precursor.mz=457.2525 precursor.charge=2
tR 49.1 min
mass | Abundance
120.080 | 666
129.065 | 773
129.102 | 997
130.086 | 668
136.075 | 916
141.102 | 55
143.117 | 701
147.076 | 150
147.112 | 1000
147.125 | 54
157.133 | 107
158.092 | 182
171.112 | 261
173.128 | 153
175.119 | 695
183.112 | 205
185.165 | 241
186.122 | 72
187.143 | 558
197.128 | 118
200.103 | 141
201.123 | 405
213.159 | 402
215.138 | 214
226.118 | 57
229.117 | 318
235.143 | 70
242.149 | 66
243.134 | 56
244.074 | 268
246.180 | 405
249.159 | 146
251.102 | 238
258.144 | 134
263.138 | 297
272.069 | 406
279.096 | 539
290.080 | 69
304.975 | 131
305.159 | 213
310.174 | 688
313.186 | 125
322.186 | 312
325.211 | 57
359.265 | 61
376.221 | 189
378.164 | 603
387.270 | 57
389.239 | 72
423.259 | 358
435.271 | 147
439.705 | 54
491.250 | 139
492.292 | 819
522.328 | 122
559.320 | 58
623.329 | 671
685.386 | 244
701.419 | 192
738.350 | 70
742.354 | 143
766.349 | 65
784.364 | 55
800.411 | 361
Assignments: y1 at 147.112, y2 at 310.174, y3 at 423.259, y4 at 522.328, y5 at 685.386, y6 at 800.411, b2 at 229.117, b4 at 491.250, y1-H2O at 129.102, y1-NH3 at 130.086, a2 at 201.123, int(YVL) at 376.221, int(DYV) at 378.164, Y immonium at 136.075
Putative peptide: IDYVLYK
Assignment confidence: 0.99
PTMs: none; Formula: C45H68N8O12; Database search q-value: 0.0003; Protein match: Sphingomyelin phosphodiesterase 2 (Smpd2, O70572); Organism: Mus musculus; Residues the ladder does not order: none

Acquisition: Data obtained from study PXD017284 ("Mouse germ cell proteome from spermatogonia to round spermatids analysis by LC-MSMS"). organism=Mus musculus. Sample details: material: male germ cells; fraction: fraction 2. The proteins were cleaved with trypsin. MS/MS on Q Exactive HF, fragmentation by HCD.